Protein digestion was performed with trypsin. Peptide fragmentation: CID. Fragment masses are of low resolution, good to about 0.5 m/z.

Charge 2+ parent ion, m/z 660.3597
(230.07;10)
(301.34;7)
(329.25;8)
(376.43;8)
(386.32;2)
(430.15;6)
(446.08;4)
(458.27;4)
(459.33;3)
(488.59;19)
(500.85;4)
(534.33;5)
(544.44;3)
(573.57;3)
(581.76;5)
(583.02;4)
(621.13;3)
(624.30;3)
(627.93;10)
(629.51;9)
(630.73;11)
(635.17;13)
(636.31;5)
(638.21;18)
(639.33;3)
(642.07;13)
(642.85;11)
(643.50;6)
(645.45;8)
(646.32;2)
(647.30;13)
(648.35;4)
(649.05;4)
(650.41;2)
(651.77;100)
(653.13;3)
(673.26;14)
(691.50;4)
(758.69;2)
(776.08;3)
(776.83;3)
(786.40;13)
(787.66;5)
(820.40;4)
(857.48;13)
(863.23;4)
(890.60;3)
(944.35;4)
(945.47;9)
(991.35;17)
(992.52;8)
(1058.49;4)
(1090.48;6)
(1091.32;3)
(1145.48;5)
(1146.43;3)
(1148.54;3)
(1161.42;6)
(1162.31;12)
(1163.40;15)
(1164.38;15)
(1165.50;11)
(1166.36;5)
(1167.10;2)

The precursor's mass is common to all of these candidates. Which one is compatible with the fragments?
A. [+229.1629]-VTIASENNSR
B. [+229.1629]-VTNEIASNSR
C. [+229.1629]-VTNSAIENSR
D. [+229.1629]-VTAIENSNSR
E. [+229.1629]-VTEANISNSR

B, i.e. [+229.1629]-VTNEIASNSR.

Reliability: 0.99
Peak assignments: 301.34 -> a1; 329.25 -> b1; 376.43 -> y3; 430.15 -> b2; 534.33 -> y5; 544.44 -> b3; 645.45 -> a4; 647.30 -> y6; 648.35 -> y6 iso1; 651.77 -> p-H2O^2; 673.26 -> b4; 786.40 -> b5; 857.48 -> b6; 944.35 -> b7; 991.35 -> y9; 992.52 -> y9 iso1; 1058.49 -> b8; 1145.48 -> b9; 1146.43 -> b9 iso1